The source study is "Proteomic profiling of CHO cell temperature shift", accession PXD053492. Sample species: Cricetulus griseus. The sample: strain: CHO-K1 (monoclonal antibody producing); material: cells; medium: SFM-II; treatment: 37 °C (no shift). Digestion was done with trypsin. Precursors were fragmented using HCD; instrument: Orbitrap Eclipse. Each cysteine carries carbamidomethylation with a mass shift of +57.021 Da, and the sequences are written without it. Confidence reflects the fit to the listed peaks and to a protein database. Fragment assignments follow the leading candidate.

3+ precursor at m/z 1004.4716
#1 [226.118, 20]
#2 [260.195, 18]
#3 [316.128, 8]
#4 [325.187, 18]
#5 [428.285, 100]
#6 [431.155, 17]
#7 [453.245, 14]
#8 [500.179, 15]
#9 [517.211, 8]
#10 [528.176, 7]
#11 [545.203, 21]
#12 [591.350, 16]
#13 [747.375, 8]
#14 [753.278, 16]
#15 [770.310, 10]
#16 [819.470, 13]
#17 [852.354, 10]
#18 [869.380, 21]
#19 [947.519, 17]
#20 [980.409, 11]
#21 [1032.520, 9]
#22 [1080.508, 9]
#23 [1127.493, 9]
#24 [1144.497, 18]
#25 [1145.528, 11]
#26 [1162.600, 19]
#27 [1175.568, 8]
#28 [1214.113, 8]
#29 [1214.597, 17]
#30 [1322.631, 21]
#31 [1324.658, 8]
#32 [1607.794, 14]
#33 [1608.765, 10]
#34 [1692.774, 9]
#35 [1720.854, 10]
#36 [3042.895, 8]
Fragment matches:
- 428.285: y4
- 545.203: b5
- 1322.631: y11
- 869.380: b8
- 226.118: int. PQ
- 1162.600: y10
- 325.187: int. PQV
- 260.195: y2
- 1144.497: b10
- 431.155: b4
- 947.519: y8
- 753.278: b7-17
- 591.350: y5
- 453.245: int. PQVQ
- 1607.794: y14
- 819.470: y7
- 980.409: b9-17
- 852.354: b8-17
- 770.310: b7
- 1720.854: y15
- 1127.493: b10-17
- 316.128: b3
- 528.176: b5-17
Candidate: [Gln->pyro-Glu]-QGFDNPQVQFFIGDLCSQQDLYPALK (confident)
Molecular formula: C137H199N33O42S | Monoisotopic mass: 3010.4171 Da | Intensity explained: 77% | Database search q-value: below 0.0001 | Observed mass: 3010.393 Da | Stretches of unproven order: Q1-F3, P6-Q7, Q9-F10, G13-L15, S17-Q18, D20-L21, P23-A24, L25-K26